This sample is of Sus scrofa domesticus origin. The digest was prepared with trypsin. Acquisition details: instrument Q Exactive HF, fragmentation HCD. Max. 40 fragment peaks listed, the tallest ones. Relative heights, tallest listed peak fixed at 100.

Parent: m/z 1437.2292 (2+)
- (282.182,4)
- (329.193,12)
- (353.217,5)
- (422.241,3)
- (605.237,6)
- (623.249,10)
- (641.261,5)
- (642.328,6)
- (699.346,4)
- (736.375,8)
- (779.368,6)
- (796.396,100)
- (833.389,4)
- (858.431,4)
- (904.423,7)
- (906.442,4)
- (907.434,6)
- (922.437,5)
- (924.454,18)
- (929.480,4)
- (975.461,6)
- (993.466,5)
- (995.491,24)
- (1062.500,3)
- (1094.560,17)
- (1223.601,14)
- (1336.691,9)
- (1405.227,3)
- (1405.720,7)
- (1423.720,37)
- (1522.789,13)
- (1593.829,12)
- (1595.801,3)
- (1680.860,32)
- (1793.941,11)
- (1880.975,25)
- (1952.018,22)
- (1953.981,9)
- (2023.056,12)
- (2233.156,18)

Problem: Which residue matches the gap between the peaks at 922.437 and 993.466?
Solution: The observed gap, 71.029, agrees with the residue mass of alanine (A), 71.037.

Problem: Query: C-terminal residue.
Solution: Arginine, R.

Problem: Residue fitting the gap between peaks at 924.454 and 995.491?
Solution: Delta = 71.037; match: alanine (A) (residue mass 71.037).

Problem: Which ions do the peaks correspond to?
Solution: {"329.193": "y3", "642.328": "y6", "699.346": "y7", "796.396": "y8", "924.454": "y9", "995.491": "y10", "1094.560": "y11", "1223.601": "y12", "1336.691": "y13", "1423.720": "y14", "1522.789": "y15", "1593.829": "y16", "1680.860": "y17", "1793.941": "y18", "1880.975": "y19", "1952.018": "y20", "2023.056": "y21", "641.261": "b6", "922.437": "b9", "993.466": "b10", "779.368": "y8-NH3", "906.442": "y9-H2O", "907.434": "y9-NH3", "1405.720": "y14-H2O", "623.249": "b6-H2O", "833.389": "b8-H2O", "904.423": "b9-H2O", "929.480": "b10-CH4SO", "975.461": "b10-H2O", "1062.500": "b11-H2O", "1405.227": "parent-CH4SO++", "282.182": "int PLA", "353.217": "int PLAA"}

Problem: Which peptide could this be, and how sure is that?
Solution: ATFSSM[Oxidation]PLAASISAVSLEVAQPGPSEGPR (confidence 0.99)